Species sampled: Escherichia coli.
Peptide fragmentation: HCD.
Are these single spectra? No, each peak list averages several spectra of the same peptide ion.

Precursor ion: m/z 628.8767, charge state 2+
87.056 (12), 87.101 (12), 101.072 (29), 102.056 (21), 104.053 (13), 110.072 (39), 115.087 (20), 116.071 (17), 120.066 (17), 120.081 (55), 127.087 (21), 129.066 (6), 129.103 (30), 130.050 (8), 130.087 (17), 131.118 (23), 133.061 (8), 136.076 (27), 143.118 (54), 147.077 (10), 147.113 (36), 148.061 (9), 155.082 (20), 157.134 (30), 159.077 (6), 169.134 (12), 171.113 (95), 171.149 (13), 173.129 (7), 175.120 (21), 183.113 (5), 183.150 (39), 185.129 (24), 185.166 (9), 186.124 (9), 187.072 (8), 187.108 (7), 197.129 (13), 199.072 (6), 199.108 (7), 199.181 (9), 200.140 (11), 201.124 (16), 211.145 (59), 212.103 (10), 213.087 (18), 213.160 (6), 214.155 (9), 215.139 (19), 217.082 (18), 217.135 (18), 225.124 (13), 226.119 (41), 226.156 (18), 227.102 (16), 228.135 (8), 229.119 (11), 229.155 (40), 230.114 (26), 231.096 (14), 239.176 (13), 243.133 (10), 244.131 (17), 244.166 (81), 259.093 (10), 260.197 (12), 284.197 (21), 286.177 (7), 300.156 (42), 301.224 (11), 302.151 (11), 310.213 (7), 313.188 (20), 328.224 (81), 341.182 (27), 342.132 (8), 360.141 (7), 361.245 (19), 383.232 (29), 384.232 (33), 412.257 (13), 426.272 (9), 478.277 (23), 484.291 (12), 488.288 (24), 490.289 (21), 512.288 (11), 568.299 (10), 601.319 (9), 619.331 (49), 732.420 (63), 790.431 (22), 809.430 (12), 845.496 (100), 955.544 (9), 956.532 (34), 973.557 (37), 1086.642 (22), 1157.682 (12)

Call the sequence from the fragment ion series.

Taking the precursor at m/z 628.8767 with its charge of 2+, we get a neutral mass of 1255.739 Da.

y fragments, read from the C-terminus, starting with one water and one proton (19.018):
y1 147.113: +128.095 = K
y2 260.197: +113.084 = L/I
y3 361.245: +101.048 = T
y4 490.289: +129.044 = E
y5 619.331: +129.042 = E
y6 732.420: +113.089 = L/I
y7 845.496: +113.076 = L/I
y8 973.557: +128.061 = Q
y9 1086.642: +113.085 = L/I
y10 1157.682: +71.040 = A
Intact peptide (MH+) less the final y ion: 99.06 = V

b ions in order from the N-terminus, measured from a proton (1.007):
b2 171.113: +170.106 = a mass that would fit A + V, or G + L/I
b3 284.197: +113.084 = L/I
b4 412.257: +128.060 = Q

The match is VALQLIEETLK (calculated mass 1255.739 Da). These steps cannot tell L from I.

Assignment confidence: near certain
Marked peaks:
- 147.113: y1
- 260.197: y2
- 361.245: y3
- 490.289: y4
- 619.331: y5
- 732.420: y6
- 845.496: y7
- 973.557: y8
- 1086.642: y9
- 1157.682: y10
- 171.113: b2
- 284.197: b3
- 412.257: b4
- 129.103: y1-18
- 130.087: y1-17
- 601.319: y5-18
- 955.544: y8-18
- 956.532: y8-17
- 478.277: y8-18(2+)
- 143.118: a2
- 313.188: int ALQ
- 342.132: int EET-18
- 360.141: int EET
- 426.272: int ALQL
- 101.072: imm(Q)
- 102.056: imm(E)